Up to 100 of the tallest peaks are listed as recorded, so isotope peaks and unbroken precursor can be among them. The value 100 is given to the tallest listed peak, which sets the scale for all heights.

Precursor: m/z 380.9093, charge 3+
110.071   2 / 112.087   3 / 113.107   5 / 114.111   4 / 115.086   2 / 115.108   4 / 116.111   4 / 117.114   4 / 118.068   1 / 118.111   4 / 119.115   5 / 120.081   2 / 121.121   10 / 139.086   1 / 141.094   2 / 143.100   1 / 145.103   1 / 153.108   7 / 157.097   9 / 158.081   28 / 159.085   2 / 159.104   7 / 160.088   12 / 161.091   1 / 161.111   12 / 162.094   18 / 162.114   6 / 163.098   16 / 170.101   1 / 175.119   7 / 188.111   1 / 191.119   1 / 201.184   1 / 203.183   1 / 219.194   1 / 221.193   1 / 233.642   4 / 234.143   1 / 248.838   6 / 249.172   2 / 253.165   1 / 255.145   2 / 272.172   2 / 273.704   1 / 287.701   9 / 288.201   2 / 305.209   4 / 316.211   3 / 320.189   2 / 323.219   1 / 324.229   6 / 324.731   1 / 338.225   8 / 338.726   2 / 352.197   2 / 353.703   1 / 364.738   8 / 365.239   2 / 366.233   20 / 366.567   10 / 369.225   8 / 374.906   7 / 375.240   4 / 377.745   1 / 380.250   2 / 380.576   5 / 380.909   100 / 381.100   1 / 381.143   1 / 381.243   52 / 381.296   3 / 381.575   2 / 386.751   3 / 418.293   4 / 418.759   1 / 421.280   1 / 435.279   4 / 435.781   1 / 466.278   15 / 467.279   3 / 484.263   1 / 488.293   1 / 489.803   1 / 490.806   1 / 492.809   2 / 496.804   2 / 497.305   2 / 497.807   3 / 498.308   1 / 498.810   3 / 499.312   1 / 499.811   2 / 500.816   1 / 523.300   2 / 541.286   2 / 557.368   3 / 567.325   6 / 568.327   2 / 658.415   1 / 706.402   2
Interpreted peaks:
  112.087 imm. R-NH3
  113.107 tag reporter
  114.111 tag reporter
  115.108 tag reporter
  116.111 tag reporter
  117.114 tag reporter
  118.111 tag reporter
  119.115 tag reporter
  121.121 tag reporter
  175.119 y1
  233.642 y4++
  234.143 y4++ iso1
  255.145 y2-NH3
  272.172 y2
  287.701 b2++
  288.201 b2++ iso1
  338.225 b3++
  338.726 b3++ iso1
  352.197 y3-NH3
  353.703 y6-NH3++
  369.225 y3
  374.906 precursor-H2O+++
  375.240 precursor-H2O+++ iso1
  377.745 b4-H2O++
  380.909 precursor+++
  381.243 precursor+++ iso1
  381.575 precursor+++ iso2
  386.751 b4++
  418.293 b1
  435.279 b5++
  435.781 b5++ iso1
  466.278 y4
  467.279 y4 iso1
  557.368 b2-NH3
  567.325 y5
  568.327 y5 iso1
  658.415 b3-NH3
  706.402 y6-NH3
First choice: [iTRAQ8plex]-IRTPPPR [firm]
Chemical formula: C44[13C]7H89N16[15N]O12
Calculated mass: 1139.7082 Da
Error: -1.8 ppm
Precursor neutral mass: 1139.706 Da
Residues whose order the peaks leave open: none

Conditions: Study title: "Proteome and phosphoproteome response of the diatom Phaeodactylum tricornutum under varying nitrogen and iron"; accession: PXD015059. Species: Phaeodactylum tricornutum. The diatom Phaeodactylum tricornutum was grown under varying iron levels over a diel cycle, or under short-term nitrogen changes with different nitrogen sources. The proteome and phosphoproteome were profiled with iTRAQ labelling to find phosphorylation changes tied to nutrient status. The sample: material: cells. Digestion of the proteins employed trypsin. Instrument for these spectra: LTQ Orbitrap Velos.